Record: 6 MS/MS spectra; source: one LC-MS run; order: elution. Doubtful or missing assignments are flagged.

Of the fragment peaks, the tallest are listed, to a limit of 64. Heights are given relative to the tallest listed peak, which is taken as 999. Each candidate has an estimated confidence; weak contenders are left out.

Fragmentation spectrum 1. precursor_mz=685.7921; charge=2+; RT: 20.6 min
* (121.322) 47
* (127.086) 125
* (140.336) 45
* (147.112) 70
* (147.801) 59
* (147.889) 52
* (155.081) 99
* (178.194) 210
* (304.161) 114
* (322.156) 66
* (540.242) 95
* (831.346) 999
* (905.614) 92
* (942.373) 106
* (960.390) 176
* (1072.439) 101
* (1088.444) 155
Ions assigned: 304.161 [y2+ +ER]; 831.346 [y7+]; 960.390 [y8+ +E]; 1088.444 [y9+ +Q]; 155.081 [b2+ +GP]; 540.242 [b5+ +QQE]; 942.373 [y8-H2O+]; 127.086 [a2+]
Candidates:
* GPQQEPGEDEER (confidence 90%)
Intensity explained: 72%
Bond coverage: 5 of 11
From protein: Chloride intracellular channel protein 6 (CLIC6, Q96NY7)

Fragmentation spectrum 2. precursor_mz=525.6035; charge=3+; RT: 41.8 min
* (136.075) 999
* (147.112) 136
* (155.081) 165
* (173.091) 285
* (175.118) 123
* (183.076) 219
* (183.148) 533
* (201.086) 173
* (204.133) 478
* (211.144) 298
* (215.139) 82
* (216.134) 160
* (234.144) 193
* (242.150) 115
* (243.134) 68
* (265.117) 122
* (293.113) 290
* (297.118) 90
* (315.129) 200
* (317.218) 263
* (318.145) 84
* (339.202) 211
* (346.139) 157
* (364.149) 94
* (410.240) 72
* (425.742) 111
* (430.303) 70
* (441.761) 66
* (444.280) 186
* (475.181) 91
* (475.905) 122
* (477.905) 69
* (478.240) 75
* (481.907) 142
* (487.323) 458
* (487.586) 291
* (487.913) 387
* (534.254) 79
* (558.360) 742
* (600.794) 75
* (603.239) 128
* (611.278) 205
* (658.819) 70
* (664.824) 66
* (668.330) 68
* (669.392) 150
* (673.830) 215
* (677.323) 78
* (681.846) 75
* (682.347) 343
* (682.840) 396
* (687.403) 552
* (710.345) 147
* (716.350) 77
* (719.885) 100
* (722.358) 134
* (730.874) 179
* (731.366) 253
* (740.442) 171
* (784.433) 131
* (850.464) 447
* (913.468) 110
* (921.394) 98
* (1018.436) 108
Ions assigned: 147.112 [y1+ +K]; 234.144 [y2+ +S]; 444.280 [y4+ +PI]; 682.840 [y12++]; 731.366 [y13++ +P]; 211.144 [b2+ +IP]; 216.134 [y2-H2O+]; 673.830 [y12-H2O++]; 722.358 [y13-H2O++]; 183.148 [a2+]
Candidates:
* IPPLQADKEDPISK + an aluminium ion in place of three protons (+23.958 Da) (site open) (confidence 40%)

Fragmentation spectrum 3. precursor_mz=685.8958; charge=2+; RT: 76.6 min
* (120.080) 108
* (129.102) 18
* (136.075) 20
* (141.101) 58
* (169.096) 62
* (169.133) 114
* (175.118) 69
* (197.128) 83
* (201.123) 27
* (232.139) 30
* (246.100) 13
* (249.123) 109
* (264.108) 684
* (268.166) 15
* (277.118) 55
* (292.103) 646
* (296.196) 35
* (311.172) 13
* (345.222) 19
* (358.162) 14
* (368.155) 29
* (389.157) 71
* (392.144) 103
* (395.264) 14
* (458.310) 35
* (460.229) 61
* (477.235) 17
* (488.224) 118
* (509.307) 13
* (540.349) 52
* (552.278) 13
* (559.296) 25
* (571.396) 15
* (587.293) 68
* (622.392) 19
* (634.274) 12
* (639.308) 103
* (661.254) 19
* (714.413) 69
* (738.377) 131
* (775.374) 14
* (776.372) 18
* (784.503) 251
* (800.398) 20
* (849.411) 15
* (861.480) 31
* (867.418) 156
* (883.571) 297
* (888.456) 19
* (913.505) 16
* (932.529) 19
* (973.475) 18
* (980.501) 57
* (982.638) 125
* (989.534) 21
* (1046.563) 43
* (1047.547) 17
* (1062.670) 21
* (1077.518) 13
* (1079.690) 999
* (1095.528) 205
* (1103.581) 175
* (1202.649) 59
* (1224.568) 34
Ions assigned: 175.118 [y1+ +R]; 232.139 [y2+ +G]; 345.222 [y3+ +I]; 458.310 [y4+ +L]; 571.396 [y5+ +I]; 784.503 [y7+ +VN]; 883.571 [y8+ +V]; 982.638 [y9+ +V]; 1079.690 [y10+ +P]; 540.349 [y10++]; 292.103 [b3+ +D(-h2o)GH]; 389.157 [b4+ +P]; 488.224 [b5+ +V]; 587.293 [b6+ +V]; 800.398 [b8+ +VN]; 1062.670 [y10-NH3+]; 264.108 [a3+]; 460.229 [a5+]; 559.296 [a6+]; 169.133 [internal-PV-CO]; 197.128 [internal-PV]; 296.196 [internal-PVV]; 395.264 [internal-PVVV]; 509.307 [internal-PVVVN]; 622.392 [internal-PVVVNI]
Candidates:
* D(-h2o)GHPVVVNILIGR (confidence 85%)
Intensity explained: 67%
Bond coverage: 9 of 12
From protein: 2-hydroxyacyl-CoA lyase 2 (ILVBL, A1L0T0)

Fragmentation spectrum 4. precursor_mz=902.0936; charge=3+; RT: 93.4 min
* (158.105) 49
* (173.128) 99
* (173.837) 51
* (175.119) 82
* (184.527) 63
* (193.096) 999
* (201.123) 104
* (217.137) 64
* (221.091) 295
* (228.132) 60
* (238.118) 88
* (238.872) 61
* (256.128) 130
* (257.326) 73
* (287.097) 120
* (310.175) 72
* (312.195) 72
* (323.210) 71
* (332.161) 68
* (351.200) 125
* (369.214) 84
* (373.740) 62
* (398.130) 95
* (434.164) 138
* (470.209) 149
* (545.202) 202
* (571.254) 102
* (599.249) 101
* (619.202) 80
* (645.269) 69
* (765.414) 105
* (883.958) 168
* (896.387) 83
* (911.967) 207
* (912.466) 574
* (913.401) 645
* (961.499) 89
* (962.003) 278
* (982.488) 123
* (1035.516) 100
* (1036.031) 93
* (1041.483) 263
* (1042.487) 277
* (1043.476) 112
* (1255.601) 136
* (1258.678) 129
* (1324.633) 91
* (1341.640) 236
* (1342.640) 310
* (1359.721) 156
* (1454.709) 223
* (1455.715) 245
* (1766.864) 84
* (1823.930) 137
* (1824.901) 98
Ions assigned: 310.175 [y2+ +YK]; 470.209 [y3+ +C(cam)]; 571.254 [y4+ +T]; 913.401 [y7+ +PNM]; 1041.483 [y8+ +K]; 1255.601 [y10+ +N(deam)V]; 1342.640 [y11+ +S]; 1455.715 [y12+ +I]; 1766.864 [y15+ +PTI]; 883.958 [y15++]; 1823.930 [y16+ +G]; 912.466 [y16++]; 962.003 [y17++ +V]; 1035.516 [y18++ +F]; 221.091 [b2+ +GY]; 896.387 [y7-NH3+]; 1324.633 [y11-H2O+]; 193.096 [a2+]; 173.128 [internal-IS-CO]; 201.123 [internal-IS]; 312.195 [internal-PTI]; 369.214 [internal-GPTI]; 1042.487 [y8+ iso1]
Candidates:
* GYENGNFVGPTIISN(deam)VKPNMTC(cam)YK (confidence 85%)
* GYEN(deam)GNFVGPTIISNVKPNMTC(cam)YK (confidence 5%)
Localization is not certain.
Intensity explained: 61%
Bond coverage: 13 of 23
From protein: Methylmalonate-semialdehyde/malonate-semialdehyde dehydrogenase [acylating], mitochondrial (ALDH6A1, Q02252)

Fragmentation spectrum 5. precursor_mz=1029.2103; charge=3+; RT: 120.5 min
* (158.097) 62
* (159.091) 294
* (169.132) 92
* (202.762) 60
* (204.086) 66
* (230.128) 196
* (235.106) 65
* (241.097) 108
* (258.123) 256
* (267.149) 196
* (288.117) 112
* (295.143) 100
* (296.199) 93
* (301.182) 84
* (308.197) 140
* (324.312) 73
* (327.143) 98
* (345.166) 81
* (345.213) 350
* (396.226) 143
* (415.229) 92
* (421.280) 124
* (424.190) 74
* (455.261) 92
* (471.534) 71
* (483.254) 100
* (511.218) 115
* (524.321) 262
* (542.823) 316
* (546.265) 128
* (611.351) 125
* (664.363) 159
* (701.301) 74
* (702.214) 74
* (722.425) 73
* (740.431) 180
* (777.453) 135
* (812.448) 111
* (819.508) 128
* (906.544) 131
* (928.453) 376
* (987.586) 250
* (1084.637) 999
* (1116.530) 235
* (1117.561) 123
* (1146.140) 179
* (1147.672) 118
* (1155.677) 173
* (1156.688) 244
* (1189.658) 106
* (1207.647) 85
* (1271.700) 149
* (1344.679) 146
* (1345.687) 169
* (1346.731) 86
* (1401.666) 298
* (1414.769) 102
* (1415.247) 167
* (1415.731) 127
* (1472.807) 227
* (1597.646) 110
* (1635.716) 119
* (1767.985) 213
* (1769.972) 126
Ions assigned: 345.213 [y3+ +PTK]; 664.363 [y6+ +FAT]; 777.453 [y7+ +I]; 987.586 [y9+ +PI]; 1084.637 [y10+ +P]; 542.823 [y10++]; 1155.677 [y11+ +A]; 1472.807 [y14+ +STE]; 1767.985 [y17+ +PVV]; 1189.658 [y23++]; 258.123 [b2+ +WA]; 327.143 [b3-H2O+]; 230.128 [a2+]; 288.117 [internal-ASE]; 296.199 [internal-PVV]; 308.197 [internal-PPI]; 396.226 [internal-PQGL]; 421.280 [internal-PPII]; 524.321 [internal-PQGLK]; 159.091 [immonium W]; 1156.688 [y11+ iso1]
Candidates:
* WASEAYSPQGLKPVVSTEAPPIIFATPTK (confidence 90%)
Intensity explained: 48%
Bond coverage: 10 of 28
From protein: Cytochrome c oxidase subunit 7A2-like, mitochondrial (COX7A2L, O14548)

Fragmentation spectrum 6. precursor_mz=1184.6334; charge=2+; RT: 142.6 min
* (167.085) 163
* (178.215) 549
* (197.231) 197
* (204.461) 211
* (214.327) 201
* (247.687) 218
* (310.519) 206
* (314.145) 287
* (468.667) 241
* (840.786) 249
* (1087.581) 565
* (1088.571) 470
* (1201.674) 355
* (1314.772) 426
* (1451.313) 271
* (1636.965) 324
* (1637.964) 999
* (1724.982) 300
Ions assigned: 1088.571 [y11+]; 1201.674 [y12+ +L]; 1637.964 [y16+]; 1724.982 [y17+ +S]; 314.145 [b3+ +NAQ]
Candidates:
* NAQMAQSPILLLGGAASTLLQN(deam)R (confidence 45%)
* NAQMAQSPILLLGGAASTLLQ(deam)NR (confidence 15%)
Localization is not certain.

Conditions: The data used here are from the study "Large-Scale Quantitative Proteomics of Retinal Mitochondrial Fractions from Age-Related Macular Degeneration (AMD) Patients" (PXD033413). The analysed material came from Homo sapiens. Peptides were produced with trypsin as the protease. Instrument of acquisition: Orbitrap Fusion Lumos.